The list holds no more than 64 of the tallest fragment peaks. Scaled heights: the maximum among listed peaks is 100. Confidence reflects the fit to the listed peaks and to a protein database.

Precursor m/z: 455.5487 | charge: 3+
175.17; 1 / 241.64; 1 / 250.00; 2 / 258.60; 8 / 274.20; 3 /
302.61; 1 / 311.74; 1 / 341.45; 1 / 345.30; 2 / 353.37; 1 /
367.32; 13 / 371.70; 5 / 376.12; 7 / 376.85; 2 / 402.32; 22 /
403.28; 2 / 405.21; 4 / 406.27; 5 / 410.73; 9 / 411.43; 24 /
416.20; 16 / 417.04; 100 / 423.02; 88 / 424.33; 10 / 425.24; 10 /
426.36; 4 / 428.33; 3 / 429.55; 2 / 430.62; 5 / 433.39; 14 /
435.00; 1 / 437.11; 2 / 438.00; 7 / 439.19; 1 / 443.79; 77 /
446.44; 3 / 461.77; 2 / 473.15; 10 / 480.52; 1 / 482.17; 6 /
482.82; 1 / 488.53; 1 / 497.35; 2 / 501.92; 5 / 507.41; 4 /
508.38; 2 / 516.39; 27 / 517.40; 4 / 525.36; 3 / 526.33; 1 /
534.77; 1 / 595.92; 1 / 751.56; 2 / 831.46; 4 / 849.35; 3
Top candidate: ERVAS[Phospho]PENGAVR
How sure: 99%
Modified residues: phosphorylation on S5
Molecular formula: C52H90N19O22P
Calculated mass: 1363.6245 Da
Precursor error: -0.2 ppm
Explained intensity: 44%
Backbone bonds with an ion: 5 of 11
Ions assigned:
| m/z | ion |
|---|---|
| 423.02 | p-H3PO4^3 |
| 516.39 | y5 |
| 402.32 | y4 |
| 416.20 | b7-H2O^2 |
| 433.39 | b8-H3PO4^2 |
| 367.32 | b3-H2O |
| 473.15 | b8-H2O^2 |
| 258.60 | y5^2 |
| 376.12 | b7-H3PO4^2 |
| 371.70 | y7^2 |
| 406.27 | y8-H3PO4^2 |
| 517.40 | y5+i |
| 849.35 | b7 |
| 525.36 | b5-H3PO4 |
| 274.20 | y2 |
| 428.33 | a4 |
| 345.30 | y3 |
| 403.28 | y4+i |
| 526.33 | b5-H3PO4+i |

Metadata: The sample analysed here came from Arabidopsis thaliana. The sample: material: guard cell protoplasts; extract: phosphopeptide enrichment (HAMMOC titania). Proteolytic enzyme: trypsin. Source instrument: LTQ Orbitrap. Fragment tolerance: 0.5 m/z.